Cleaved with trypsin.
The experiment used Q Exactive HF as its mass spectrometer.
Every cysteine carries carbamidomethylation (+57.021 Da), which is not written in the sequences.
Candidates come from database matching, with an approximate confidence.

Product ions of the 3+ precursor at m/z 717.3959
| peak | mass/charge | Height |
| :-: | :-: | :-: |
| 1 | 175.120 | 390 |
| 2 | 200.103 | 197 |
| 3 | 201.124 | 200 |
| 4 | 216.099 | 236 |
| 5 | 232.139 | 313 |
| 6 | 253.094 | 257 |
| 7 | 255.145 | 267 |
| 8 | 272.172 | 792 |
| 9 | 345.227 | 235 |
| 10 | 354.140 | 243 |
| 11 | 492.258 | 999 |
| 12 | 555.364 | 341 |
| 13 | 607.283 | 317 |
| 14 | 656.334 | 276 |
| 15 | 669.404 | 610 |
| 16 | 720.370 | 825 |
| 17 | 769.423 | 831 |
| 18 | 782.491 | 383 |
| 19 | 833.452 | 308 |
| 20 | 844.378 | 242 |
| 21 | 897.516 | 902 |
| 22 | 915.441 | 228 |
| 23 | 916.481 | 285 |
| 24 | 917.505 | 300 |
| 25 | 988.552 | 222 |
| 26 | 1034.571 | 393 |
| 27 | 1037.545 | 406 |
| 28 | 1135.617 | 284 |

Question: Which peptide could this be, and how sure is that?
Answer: EREAAVLFVTHDINPILGR (prob. 99%)

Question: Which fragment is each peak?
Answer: 175.120 is y1, 201.124 is internal VT, 232.139 is y2, 253.094 is internal HD, 345.227 is y3, 354.140 is internal THD, 555.364 is y5, 656.334 is b6, 669.404 is y6, 769.423 is b7, 782.491 is y7, 897.516 is y8, 916.481 is b8, 988.552 is b18^2, 1034.571 is y9, 1135.617 is y10